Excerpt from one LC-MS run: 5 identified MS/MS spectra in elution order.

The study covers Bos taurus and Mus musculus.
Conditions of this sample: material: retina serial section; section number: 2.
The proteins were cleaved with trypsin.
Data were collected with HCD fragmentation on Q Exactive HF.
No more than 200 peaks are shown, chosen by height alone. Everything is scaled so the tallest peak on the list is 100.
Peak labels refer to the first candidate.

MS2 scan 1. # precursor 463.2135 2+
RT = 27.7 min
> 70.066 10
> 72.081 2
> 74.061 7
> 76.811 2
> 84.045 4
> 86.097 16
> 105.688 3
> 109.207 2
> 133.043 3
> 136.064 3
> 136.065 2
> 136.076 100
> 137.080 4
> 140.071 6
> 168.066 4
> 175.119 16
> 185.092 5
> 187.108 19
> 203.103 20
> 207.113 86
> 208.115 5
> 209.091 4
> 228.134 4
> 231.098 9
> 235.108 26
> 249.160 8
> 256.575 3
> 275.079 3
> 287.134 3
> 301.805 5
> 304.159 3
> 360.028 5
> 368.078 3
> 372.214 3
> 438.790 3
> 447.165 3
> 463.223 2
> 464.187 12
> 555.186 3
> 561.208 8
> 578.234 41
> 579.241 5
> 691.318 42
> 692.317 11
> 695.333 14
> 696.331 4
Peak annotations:
175.119	y1
304.159	y2
578.234	y4
691.318	y5
235.108	b2
287.134	y2-NH3
447.165	y3-NH3
561.208	y4-NH3
207.113	a2
228.134	int LN
275.079	int NC(cam)
84.045	immonium E-H2O
86.097	immonium L/I
133.043	immonium C(cam)
136.076	immonium Y
137.080	immonium Y isotope
208.115	a2 isotope
579.241	y4 isotope
692.317	y5 isotope
Putative peptide: AYLNC(cam)ER
Match confidence: 95%

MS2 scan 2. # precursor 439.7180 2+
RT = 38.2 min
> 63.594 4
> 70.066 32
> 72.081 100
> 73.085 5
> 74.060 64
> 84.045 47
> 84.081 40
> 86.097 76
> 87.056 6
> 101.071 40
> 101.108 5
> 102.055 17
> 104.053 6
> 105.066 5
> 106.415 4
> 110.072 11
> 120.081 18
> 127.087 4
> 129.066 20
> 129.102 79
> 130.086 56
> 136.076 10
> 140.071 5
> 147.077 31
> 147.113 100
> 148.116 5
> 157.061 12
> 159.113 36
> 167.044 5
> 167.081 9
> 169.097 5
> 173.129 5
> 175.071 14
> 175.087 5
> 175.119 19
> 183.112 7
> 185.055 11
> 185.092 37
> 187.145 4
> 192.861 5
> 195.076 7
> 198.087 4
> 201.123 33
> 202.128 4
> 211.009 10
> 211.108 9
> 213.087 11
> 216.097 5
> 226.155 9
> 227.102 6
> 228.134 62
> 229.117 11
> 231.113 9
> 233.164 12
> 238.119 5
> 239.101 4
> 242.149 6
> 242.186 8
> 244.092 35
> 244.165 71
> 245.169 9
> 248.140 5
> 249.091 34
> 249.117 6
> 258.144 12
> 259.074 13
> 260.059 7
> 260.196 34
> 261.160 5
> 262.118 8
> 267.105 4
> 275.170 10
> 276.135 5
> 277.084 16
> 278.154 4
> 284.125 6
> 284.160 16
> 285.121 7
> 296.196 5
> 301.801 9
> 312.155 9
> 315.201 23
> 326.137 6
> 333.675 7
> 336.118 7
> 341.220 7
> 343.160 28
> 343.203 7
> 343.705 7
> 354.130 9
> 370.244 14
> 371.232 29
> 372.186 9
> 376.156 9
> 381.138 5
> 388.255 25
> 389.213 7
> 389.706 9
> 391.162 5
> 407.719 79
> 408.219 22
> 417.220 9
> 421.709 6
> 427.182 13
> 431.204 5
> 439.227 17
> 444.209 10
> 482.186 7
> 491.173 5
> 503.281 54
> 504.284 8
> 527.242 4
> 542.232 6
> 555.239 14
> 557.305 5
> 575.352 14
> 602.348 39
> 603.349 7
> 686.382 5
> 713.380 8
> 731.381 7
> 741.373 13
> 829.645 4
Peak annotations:
147.113	y1
260.196	y2
388.255	y3
503.281	y4
602.348	y5
277.084	b2
376.156	b3
491.173	b4
129.102	y1-H2O
130.086	y1-NH3
242.186	y2-H2O
370.244	y3-H2O
371.232	y3-NH3
713.380	y6-H2O
213.087	b2-CH4SO
259.074	b2-H2O
312.155	b3-CH4SO
427.182	b4-CH4SO
555.239	b5-CH4SO
249.091	a2
407.719	prec-CH4SO++
431.204	prec-NH3++
343.160	int VDQ
72.081	immonium V
84.045	immonium E-H2O
84.081	immonium K-NH3
86.097	immonium L/I
101.071	immonium Q
101.108	immonium K
102.055	immonium E
104.053	immonium M
73.085	immonium V isotope
148.116	y1 isotope
408.219	prec-CH4SO++ isotope
504.284	y4 isotope
603.349	y5 isotope
Putative peptide: M(ox)EVDQLK
Match confidence: 99%

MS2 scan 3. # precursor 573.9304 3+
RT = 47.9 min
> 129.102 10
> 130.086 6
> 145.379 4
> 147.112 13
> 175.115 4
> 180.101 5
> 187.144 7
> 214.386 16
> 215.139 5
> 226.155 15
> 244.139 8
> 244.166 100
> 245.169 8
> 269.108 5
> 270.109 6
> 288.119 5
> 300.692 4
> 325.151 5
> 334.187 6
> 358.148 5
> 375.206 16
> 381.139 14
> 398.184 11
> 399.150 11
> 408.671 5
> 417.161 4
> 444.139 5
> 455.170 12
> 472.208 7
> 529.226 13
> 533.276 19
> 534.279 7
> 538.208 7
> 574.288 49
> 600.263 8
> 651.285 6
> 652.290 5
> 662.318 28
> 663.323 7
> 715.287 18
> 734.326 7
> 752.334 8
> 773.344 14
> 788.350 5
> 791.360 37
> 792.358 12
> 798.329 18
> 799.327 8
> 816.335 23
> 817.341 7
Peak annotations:
147.112	y1
244.166	y2
375.206	y3
533.276	y5
662.318	y6
791.360	y7
398.184	b3
529.226	b4
600.263	b5
715.287	b6
358.148	b6++
816.335	b7
408.671	b7++
129.102	y1-H2O
130.086	y1-NH3
226.155	y2-H2O
773.344	y7-H2O
334.187	b3-CH4SO
752.334	b7-CH4SO
798.329	b7-H2O
187.144	int TI-CO
215.139	int TI
269.108	int HM
270.109	int ADT-H2O
288.119	int ADT
417.161	int EEGT
455.170	int HMAD
245.169	y2 isotope
534.279	y5 isotope
663.323	y6 isotope
792.358	y7 isotope
799.327	b7-H2O isotope
817.341	b7 isotope
Putative peptide: LM(ox)HMADTIEEGTMPK
Match confidence: 85%
Could also be: LMHM(ox)ADTIEEGTMPK (10%)
Localization is not certain.

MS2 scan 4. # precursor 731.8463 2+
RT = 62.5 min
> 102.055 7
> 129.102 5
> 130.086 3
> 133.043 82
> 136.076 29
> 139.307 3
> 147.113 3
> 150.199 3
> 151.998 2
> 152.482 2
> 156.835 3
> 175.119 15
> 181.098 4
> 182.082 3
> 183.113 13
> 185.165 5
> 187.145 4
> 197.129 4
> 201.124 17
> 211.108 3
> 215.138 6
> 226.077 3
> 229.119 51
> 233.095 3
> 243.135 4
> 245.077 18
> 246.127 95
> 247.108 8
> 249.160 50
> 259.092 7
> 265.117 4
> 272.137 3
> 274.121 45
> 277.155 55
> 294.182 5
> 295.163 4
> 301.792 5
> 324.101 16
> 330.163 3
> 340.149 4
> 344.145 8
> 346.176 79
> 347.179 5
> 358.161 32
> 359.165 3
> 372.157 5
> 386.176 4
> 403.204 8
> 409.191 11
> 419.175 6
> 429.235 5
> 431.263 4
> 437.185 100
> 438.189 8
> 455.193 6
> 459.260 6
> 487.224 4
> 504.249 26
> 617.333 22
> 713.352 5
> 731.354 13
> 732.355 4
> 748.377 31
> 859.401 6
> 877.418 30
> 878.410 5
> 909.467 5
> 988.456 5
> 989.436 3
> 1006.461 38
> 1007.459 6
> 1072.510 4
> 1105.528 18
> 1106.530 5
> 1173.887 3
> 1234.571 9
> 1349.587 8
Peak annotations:
175.119	y1
403.204	y3
504.249	y4
617.333	y5
748.377	y6
877.418	y7
1006.461	y8
1105.528	y9
1234.571	y10
1349.587	y11
229.119	b2
358.161	b3
272.137	y2-NH3
386.176	y3-NH3
487.224	y4-NH3
859.401	y7-H2O
988.456	y8-H2O
989.436	y8-NH3
211.108	b2-H2O
340.149	b3-H2O
201.124	a2
330.163	a3
344.145	int DEV
346.176	int MLT
102.055	immonium E
347.179	int MLT isotope
359.165	b3 isotope
1007.459	y8 isotope
1106.530	y9 isotope
Putative peptide: IDEVEEMLTNNR
Match confidence: 99%

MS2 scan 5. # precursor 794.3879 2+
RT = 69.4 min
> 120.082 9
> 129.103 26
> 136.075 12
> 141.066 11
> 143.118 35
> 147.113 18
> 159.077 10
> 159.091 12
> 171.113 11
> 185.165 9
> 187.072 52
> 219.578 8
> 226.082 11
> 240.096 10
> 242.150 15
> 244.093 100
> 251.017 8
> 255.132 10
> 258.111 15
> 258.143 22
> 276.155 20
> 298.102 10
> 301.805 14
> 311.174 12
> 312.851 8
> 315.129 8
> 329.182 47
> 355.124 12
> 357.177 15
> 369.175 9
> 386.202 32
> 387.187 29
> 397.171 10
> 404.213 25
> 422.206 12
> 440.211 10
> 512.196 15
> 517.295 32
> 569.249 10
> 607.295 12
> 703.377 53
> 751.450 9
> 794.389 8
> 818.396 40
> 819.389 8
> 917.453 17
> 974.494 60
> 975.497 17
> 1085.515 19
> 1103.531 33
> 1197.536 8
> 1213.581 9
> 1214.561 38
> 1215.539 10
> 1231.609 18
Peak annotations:
147.113	y1
276.155	y2
404.213	y3
517.295	y4
703.377	y5
818.396	y6
974.494	y8
1103.531	y9
1231.609	y10
187.072	b2
244.093	b3
357.177	b4
129.103	y1-H2O
258.143	y2-H2O
386.202	y3-H2O
387.187	y3-NH3
1085.515	y9-H2O
1213.581	y10-H2O
1214.561	y10-NH3
607.295	y10-H2O++
226.082	b3-H2O
159.077	a2
329.182	a4
794.389	prec++
143.118	int GL-CO
171.113	int GL
242.150	int LQ
315.129	int QEG
159.091	immonium W
975.497	y8 isotope
Putative peptide: GEGLQEGVDWLQEK
Match confidence: 99%